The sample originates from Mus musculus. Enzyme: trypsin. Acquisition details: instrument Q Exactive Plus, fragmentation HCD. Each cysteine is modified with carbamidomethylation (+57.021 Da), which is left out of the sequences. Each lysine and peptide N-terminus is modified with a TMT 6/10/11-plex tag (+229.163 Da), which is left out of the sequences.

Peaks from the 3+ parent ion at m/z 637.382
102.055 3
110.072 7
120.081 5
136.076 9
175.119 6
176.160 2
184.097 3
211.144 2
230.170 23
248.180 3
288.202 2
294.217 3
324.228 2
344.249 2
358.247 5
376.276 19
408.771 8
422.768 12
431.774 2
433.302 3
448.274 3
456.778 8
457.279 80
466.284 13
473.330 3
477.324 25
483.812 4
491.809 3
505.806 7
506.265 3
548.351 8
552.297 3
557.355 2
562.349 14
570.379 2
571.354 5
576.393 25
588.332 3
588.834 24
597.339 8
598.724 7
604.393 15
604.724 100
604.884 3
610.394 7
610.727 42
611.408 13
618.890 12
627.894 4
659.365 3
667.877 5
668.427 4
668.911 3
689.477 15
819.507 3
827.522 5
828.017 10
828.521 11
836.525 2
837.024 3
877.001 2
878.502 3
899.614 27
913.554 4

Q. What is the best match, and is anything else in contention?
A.
- KQES[Phospho]PLLVTK: high, 99%

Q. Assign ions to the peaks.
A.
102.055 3 E immonium
110.072 7 none
120.081 5 none
136.076 9 none
175.119 6 none
176.160 2 none
184.097 3 none
211.144 2 internal PL
230.170 23 tag ion
248.180 3 none
288.202 2 none
294.217 3 b1 2+
324.228 2 internal PLL
344.249 2 none
358.247 5 b2 2+
376.276 19 y1
408.771 8 none
422.768 12 b3 2+
431.774 2 none
433.302 3 none
448.274 3 none
456.778 8 none
457.279 80 b4-H3PO4 2+
466.284 13 none
473.330 3 none
477.324 25 y2
483.812 4 none
491.809 3 none
505.806 7 b5-H3PO4 2+
506.265 3 b4 2+
548.351 8 none
552.297 3 none
557.355 2 none
562.349 14 b6-H3PO4 2+
570.379 2 none
571.354 5 none
576.393 25 y3
588.332 3 none
588.834 24 none
597.339 8 none
598.724 7 none
604.393 15 none
604.724 100 p-H3PO4 3+
604.884 3 none
610.394 7 none
610.727 42 none
611.408 13 none
618.890 12 b7-H3PO4 2+
627.894 4 none
659.365 3 b7-NH3 2+
667.877 5 b7 2+
668.427 4 b8-H3PO4 2+
668.911 3 none
689.477 15 y4
819.507 3 none
827.522 5 none
828.017 10 none
828.521 11 none
836.525 2 none
837.024 3 none
877.001 2 none
878.502 3 none
899.614 27 y6
913.554 4 b4-H3PO4

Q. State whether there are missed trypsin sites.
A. The count is 1, after K1.

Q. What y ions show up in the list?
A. y1, y2, y3, y4 and y6.